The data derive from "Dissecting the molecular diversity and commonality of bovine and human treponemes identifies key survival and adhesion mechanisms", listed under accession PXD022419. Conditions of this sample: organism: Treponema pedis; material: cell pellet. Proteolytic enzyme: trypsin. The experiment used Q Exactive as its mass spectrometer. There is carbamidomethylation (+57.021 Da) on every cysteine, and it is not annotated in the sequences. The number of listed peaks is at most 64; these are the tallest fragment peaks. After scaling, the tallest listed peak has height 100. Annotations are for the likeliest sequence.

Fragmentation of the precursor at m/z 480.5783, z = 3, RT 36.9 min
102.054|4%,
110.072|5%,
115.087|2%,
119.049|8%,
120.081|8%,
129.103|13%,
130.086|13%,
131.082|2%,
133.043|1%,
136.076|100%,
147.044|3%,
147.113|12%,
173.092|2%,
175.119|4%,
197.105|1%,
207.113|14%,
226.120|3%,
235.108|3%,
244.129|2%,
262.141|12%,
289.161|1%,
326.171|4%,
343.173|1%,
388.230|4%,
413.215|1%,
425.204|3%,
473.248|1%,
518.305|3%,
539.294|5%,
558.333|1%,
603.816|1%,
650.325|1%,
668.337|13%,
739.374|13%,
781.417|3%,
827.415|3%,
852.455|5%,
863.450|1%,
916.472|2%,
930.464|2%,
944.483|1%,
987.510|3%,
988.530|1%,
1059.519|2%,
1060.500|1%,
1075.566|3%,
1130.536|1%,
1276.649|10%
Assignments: immonium E (102.054), y(1)-H2O (129.103), y(1)-NH3 (130.086), immonium Y (136.076), y(1) (147.113), a(2) (207.113), b(2) (235.108), y(2)-H2O (244.129), y(2) (262.141), int PLD (326.171), int EGR (343.173), y(3) (425.204), y(7) (863.450), y(11) (1276.649)
ID: YAEGRPLDLYDK - very strong, 99%
Chemical formula: C65H98N16O21
Calculated mass: 1438.7092 Da
Matched intensity: 63%
Source protein: TPR protein (TPE_2785, S5ZRD0)
Position in protein: 424-435
Order not fixed by the main ion series: E3-R5, P6-L9